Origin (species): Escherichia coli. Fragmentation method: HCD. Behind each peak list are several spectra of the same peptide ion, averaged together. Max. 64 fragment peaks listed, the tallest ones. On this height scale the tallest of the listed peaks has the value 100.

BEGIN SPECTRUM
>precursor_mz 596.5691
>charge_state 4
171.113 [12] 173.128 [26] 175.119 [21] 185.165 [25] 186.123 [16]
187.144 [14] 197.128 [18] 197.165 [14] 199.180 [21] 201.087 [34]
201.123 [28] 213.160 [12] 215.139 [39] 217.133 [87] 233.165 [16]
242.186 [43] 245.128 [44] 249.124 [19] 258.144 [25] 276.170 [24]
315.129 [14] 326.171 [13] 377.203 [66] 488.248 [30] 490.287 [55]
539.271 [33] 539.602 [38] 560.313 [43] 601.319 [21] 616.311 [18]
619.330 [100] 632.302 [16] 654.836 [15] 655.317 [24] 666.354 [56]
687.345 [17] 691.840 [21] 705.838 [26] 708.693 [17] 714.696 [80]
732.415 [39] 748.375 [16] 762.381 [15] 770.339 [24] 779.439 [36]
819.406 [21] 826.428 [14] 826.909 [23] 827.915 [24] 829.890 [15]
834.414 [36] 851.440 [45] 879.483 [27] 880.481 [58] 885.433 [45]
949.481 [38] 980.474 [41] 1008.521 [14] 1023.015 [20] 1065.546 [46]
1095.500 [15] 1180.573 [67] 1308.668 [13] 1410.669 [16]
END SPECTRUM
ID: IKPFKN(+0.98)QAFKN(+0.98)GEFIEITEK - 99%
Mods: deamidation on N6 and deamidation on N11; Formula: C111H171N25O33; Bonds covered: 14 of 19
Ion assignments: 619.330 is y_5; 714.696 is y_18^3+; 1180.573 is y_10; 377.203 is y_3; 490.287 is y_4; 1065.546 is y_9; 885.433 is y_15^2+; 242.186 is b_2; 732.415 is y_6; 949.481 is y_16^2+; 488.248 is int(PFKN(+0.98)); 879.483 is y_7; 258.144 is y_2-H2O; 827.915 is y_14^2+; 819.406 is y_14-NH3^2+; 601.319 is y_5-H2O; 1023.015 is y_17^2+; 616.311 is int(PFKN(+0.98)Q); 687.345 is int(PFKN(+0.98)QA); 654.836 is y_11^2+; 315.129 is int(N(+0.98)QA); 1008.521 is y_8; 826.428 is b_14^2+; 1308.668 is y_11